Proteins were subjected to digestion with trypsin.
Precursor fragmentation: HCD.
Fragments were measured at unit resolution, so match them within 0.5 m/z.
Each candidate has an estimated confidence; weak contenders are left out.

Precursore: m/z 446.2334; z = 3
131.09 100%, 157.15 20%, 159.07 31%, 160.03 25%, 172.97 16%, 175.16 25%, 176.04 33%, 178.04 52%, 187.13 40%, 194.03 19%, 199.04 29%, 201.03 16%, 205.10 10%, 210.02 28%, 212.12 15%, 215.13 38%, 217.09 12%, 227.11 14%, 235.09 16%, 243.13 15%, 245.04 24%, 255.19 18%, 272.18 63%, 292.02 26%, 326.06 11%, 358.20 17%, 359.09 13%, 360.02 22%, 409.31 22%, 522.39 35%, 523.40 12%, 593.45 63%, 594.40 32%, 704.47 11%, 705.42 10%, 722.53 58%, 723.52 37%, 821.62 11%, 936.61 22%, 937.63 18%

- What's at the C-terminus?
  Arginine, symbol R.

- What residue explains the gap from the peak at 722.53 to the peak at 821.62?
  The two peaks differ by 99.09; this matches valine (V), residue mass 99.07.

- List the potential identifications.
  1. SALEDVEALHPR (very strong)

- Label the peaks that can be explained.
  a2 (131.09) | y1-H2O (157.15) | b2 (159.07) | y1 (175.16) | y3++ (205.10) | y2-NH3 or b3-NH3 (255.19) | y2 or b3 (272.18) | y3 (409.31) | y4 (522.39) | y4 isotope (523.40) | y5 (593.45) | y5 isotope (594.40) | y6-H2O (704.47) | y6 (722.53) | y7 (821.62) | y8 (936.61)